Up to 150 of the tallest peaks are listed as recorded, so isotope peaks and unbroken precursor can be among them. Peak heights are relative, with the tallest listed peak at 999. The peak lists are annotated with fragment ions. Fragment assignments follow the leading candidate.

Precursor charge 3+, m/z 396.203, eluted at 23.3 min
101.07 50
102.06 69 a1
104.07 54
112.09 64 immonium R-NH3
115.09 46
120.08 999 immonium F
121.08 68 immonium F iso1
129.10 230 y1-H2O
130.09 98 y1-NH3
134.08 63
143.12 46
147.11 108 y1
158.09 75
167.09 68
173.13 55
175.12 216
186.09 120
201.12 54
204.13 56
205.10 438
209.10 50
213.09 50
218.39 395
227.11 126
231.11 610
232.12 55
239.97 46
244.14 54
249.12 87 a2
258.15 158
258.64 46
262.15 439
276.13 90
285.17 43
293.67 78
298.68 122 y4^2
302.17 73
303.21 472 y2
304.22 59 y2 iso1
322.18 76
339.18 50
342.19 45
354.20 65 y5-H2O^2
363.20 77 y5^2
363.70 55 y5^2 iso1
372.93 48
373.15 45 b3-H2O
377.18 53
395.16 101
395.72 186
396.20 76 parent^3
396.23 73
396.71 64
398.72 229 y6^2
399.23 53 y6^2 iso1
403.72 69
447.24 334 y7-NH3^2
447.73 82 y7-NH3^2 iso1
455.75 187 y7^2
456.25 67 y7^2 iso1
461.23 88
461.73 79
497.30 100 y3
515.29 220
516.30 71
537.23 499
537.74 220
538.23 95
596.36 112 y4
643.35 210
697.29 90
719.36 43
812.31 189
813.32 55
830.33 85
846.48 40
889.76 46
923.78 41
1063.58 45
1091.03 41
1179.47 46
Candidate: EFNAEVH(cam)RK (prob. 90%)
Formula: C51H79N17O16 | Calculated mass: 1185.5891 Da | Explained intensity: 37% | Cleavages seen: 7 of 8 | Observed mass: 1185.587 Da

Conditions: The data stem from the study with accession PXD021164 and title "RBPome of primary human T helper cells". The biological source of the sample is Homo sapiens. Sample conditions: material: CD4+ T helper cells (TH0 culture); treatment: UV crosslinking; extract: oligo-dT RNA interactome capture eluate, RNase treated. Enzymatic digestion was performed using trypsin. Mass spectrometer Q Exactive HF, fragmentation HCD.